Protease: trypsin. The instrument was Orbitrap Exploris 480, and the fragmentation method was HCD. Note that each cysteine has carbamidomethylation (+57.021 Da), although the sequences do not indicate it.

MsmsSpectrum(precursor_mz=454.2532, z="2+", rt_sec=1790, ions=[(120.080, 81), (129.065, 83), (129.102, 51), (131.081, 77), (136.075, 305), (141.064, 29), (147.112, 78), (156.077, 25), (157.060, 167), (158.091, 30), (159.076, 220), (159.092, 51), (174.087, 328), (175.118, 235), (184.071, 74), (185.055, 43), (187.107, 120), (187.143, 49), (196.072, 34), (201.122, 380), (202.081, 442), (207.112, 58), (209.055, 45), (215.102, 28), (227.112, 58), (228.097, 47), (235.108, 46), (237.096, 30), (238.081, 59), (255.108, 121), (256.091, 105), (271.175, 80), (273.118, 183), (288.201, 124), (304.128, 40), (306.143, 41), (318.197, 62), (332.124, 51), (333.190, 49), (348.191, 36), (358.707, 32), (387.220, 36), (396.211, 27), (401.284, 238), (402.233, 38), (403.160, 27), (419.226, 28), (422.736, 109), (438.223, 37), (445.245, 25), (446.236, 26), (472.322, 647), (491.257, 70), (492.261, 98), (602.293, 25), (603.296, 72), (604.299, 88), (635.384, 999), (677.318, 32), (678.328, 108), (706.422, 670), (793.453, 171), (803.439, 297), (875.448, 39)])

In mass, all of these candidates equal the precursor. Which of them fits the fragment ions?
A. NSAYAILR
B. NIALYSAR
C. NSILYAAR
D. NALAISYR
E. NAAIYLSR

A: NSAYAILR. Matched ions (b and y): 10 for A, 3 for B, 4 for C, 2 for D and 2 for E.

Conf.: confident
Interpreted peaks:
internal-SA-CO: 131.081
imm. Y: 136.075
internal-SA-H2O: 141.064
y1-NH3: 158.091
internal-SA: 159.076
a2: 174.087
y1: 175.118
b2-H2O: 184.071
b2-NH3: 185.055
b2: 202.081
internal-AY-CO: 207.112
internal-AY: 235.108
b3-H2O: 255.108
b3-NH3: 256.091
y2-NH3: 271.175
b3: 273.118
y2: 288.201
internal-AYA: 306.143
y5 2+: 318.197
internal-YAI: 348.191
y3: 401.284
internal-AYAI: 419.226
prec-H2O 2+: 445.245
y4: 472.322
b6-H2O: 602.293
y5: 635.384
y6: 706.422
y7: 793.453